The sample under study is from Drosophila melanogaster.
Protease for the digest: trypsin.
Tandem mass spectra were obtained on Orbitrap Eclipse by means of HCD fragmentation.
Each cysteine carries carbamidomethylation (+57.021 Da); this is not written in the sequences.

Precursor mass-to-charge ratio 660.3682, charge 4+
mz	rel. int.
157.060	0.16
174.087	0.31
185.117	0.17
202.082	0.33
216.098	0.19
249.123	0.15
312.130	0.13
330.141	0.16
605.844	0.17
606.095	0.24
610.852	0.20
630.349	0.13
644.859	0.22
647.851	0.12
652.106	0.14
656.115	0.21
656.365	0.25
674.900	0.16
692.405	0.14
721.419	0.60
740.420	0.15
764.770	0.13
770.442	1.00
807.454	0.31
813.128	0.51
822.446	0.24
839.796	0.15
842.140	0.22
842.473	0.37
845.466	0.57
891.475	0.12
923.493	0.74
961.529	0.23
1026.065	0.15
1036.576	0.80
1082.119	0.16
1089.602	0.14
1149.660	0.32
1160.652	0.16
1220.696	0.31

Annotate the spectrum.
174.087	a2
202.082	b2
216.098	int. SQ
312.130	b3-H2O
330.141	b3
610.852	y10^2
656.115	precursor-NH3^4
656.365	precursor-NH3^4 13C
674.900	y11^2
692.405	y17^3
721.419	y18^3
740.420	y12^2
770.442	y19^3
813.128	y20^3
822.446	y6
842.140	y21^3
842.473	y21^3 13C
923.493	y7
1036.576	y8
1149.660	y9
1220.696	y10

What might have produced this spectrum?
NSQFSNVRLLMKAIITYRDQLK (confidence 0.99)

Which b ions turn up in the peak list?
b2 and b3.

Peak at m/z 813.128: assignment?
Identity of m/z 813.128: y20^3 - the last 20 residues (QFSNVRLLMKAIITYRDQLK), charge 3+.

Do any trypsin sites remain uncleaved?
3 missed: after R8, K12 and R18.

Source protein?
Enhancer of mRNA-decapping protein 4 homolog (Ge-1, Q9VKK1), residues 1333 to 1354.